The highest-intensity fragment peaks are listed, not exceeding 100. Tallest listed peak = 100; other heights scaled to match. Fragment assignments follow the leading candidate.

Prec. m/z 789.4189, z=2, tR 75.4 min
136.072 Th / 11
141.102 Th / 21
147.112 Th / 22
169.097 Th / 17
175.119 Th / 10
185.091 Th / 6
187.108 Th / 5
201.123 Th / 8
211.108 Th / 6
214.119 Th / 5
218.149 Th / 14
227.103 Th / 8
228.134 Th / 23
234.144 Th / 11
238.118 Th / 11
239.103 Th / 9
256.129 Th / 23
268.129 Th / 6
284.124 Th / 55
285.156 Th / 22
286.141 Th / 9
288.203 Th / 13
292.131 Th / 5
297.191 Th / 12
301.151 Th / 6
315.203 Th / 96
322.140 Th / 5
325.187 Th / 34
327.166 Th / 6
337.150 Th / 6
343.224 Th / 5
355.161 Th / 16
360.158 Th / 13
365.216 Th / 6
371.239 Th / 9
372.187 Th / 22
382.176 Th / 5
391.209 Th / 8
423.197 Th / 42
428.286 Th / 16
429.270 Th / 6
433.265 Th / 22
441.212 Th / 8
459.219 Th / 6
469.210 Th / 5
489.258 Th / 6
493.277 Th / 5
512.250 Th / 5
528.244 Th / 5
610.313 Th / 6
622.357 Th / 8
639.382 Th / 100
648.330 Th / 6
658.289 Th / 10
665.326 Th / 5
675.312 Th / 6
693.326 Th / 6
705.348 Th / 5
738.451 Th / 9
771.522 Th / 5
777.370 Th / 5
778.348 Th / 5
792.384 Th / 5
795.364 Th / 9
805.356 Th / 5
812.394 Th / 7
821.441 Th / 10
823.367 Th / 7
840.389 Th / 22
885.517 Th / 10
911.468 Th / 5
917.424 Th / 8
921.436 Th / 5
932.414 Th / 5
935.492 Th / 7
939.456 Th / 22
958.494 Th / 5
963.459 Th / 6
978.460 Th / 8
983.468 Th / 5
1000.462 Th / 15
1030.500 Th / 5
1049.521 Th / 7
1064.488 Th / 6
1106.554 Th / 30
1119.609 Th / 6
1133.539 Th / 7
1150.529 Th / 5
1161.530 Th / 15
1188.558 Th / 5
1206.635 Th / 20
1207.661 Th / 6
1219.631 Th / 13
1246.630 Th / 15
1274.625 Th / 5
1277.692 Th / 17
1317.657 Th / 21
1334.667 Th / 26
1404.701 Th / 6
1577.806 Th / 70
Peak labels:
147.11 → y1 +K
218.15 → y2 +A
315.20 → y3 +P
428.29 → y4 +L
639.38 → y6 +PN
738.45 → y7 +V
885.52 → y8 +F
1119.61 → y10 +SF
1277.69 → y12 +AS
301.15 → b2 +(+57.02)-DK
372.19 → b3 +A
459.22 → b4 +S
693.33 → b6 +SF
840.39 → b7 +F
939.46 → b8 +V
201.12 → y2-NH3
297.19 → y3-H2O
622.36 → y6-NH3
284.12 → b2-NH3
355.16 → b3-NH3
441.21 → b4-H2O
528.24 → b5-H2O
675.31 → b6-H2O
823.37 → b7-NH3
665.33 → a6
812.39 → a7
141.10 → int. PA-CO
169.10 → int. PA
228.13 → int. NL
322.14 → int. SSF
325.19 → int. PNL
382.18 → int. SFF
469.21 → int. SSFF
493.28 → int. PNLPA
Top hit: (+57.02)-DKASSFFVPNLPAK
Certainty: tentative, 45%
Not ruled out: DK(+57.02)ASSFFVPNLPAK (speculative, 25%)
The fragments leave the site open.

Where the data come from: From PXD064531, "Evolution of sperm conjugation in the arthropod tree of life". Recorded for this sample: organism: Cuerna striata; material: spermatostyles (pooled from several males); extract: SDS-PAGE gel slice, in-gel tryptic digest; fraction: gel slice 3. Peptides were generated by digestion with trypsin. The instrument was Orbitrap Fusion Lumos.